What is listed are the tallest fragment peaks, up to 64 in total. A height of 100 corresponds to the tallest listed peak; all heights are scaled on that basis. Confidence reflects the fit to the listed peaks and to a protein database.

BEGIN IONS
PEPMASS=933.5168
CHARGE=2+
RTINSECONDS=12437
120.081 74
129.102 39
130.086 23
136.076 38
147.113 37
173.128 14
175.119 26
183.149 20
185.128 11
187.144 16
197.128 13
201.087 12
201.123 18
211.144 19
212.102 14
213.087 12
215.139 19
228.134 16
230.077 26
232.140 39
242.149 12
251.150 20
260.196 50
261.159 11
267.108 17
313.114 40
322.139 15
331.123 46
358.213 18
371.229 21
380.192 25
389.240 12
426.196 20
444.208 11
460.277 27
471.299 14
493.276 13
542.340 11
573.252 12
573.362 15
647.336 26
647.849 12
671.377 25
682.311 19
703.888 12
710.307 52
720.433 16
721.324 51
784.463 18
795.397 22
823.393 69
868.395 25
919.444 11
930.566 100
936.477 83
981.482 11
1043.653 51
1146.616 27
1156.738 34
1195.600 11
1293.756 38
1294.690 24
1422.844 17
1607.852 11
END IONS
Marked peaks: 147.113 -> y(1)+ +K, 260.196 -> y(2)+ +L, 389.240 -> y(3)+ +Q(deam), 460.277 -> y(4)+ +A, 573.362 -> y(5)+ +L, 720.433 -> y(6)+ +F, 930.566 -> y(8)+ +PL, 1043.653 -> y(9)+ +L, 1156.738 -> y(10)+ +L, 1422.844 -> y(12)+ +EH, 230.077 -> b(2)+ +DN, 331.123 -> b(3)+ +T, 444.208 -> b(4)+ +I, 573.252 -> b(5)+ +E, 710.307 -> b(6)+ +H, 823.393 -> b(7)+ +L, 936.477 -> b(8)+ +L, 1146.616 -> b(10)+ +PL, 647.336 -> b(11)++ +F, 703.888 -> b(12)++ +L, 129.102 -> y(1)-H2O+, 130.086 -> y(1)-NH3+, 371.229 -> y(3)-H2O+, 313.114 -> b(3)-H2O+, 426.196 -> b(4)-H2O+, 919.444 -> b(8)-NH3+, 682.311 -> a(6)+, 795.397 -> a(7)+, 183.149 -> internal-LP-CO, 185.128 -> internal-LA, 187.144 -> internal-TI-CO, 197.128 -> internal-TI-H2O, 201.087 -> internal-AQ(deam), 211.144 -> internal-LP, 215.139 -> internal-TI, 251.150 -> internal-HL, 261.159 -> internal-LF, 267.108 -> internal-EH, 358.213 -> internal-PLF, 380.192 -> internal-IEH, 471.299 -> internal-LPLF, 493.276 -> internal-IEHL, 671.377 -> internal-PLFLAQ(deam), 120.081 -> Imm-F
Putative peptide: DNTIEHLLPLFLAQ(deam)LK
Assignment confidence: 0.99
Theoretical neutral mass: 1865.0299 Da
From protein: Serine/threonine-protein phosphatase 2A 65 kDa regulatory subunit A alpha isoform (PPP2R1A, P30153)
Protein positions: 359-374
Taxon: Homo sapiens
Observed mass: 1865.019 Da
Order taken from the database: D1-N2, P9-L10

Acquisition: Sample: Homo sapiens. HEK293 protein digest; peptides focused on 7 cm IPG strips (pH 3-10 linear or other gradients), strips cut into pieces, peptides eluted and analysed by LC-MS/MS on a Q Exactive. Sample details: run type: fraction series; strain: HEK293; material: cells; dose: 250 µg peptide; fraction: 04. The protease here was trypsin. Fragmentation was carried out by HCD.